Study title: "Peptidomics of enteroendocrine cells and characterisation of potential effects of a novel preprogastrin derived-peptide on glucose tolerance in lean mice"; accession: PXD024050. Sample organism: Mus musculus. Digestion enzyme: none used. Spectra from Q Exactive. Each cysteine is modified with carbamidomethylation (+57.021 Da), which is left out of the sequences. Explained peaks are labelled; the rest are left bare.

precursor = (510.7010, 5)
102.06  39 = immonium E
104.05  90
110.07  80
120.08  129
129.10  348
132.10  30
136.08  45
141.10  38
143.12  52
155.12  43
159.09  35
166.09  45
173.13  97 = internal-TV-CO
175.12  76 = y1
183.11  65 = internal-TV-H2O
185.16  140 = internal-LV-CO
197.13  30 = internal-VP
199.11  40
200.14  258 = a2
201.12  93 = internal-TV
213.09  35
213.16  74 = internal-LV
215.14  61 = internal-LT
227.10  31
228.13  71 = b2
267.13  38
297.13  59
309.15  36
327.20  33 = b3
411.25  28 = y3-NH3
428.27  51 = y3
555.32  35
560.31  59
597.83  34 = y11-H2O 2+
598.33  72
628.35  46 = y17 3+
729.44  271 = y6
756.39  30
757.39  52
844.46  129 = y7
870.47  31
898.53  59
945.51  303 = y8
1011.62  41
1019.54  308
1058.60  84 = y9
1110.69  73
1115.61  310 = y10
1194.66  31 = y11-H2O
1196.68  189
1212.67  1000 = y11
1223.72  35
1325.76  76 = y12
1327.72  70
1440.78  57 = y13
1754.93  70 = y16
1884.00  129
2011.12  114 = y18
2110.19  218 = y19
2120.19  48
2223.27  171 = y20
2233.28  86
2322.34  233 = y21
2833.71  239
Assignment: NLVIVKKGEKDIPGLTDTTVPRR (0.99)
Modifications: none
Theoretical neutral mass: 2548.4701 Da
Matched intensity: 61%
Bonds covered: 16 of 22
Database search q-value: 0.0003
Protein match: Small ribosomal subunit protein eS6 (Rps6, P62754)
Location: 110-132
Taxon: Mus musculus
Precursor neutral mass: 2548.469 Da